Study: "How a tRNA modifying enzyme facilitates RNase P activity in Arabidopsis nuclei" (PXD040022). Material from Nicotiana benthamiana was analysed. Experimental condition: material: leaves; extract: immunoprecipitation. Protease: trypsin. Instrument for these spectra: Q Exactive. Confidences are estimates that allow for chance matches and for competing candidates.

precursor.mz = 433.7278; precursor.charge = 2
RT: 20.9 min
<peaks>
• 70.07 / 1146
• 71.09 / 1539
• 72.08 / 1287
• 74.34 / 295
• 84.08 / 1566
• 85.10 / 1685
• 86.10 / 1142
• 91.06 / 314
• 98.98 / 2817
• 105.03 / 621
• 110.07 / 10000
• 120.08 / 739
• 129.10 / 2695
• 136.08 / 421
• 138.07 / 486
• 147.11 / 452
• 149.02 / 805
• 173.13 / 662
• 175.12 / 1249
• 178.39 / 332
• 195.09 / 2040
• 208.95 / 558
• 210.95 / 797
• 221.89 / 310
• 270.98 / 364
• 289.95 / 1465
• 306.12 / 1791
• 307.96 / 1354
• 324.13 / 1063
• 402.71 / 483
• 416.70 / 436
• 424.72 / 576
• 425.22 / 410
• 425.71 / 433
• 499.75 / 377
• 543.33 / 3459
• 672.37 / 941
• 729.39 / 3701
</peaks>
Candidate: HGEPIGTR (almost certain)
Modified residues: none | Chemical formula: C36H59N13O12 | Calculated mass: 865.4406 Da | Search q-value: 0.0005 | Neutral mass: 865.441 Da | Residues the ladder does not order: P4-T7
Matched peaks: imm. P at 70.07 | imm. L/I at 86.10 | imm. H at 110.07 | y1 at 175.12 | b2 at 195.09 | b3-H2O at 306.12 | b3 at 324.13 | precursor-H2O 2+ at 424.72 | y5 at 543.33 | y6 at 672.37 | y7 at 729.39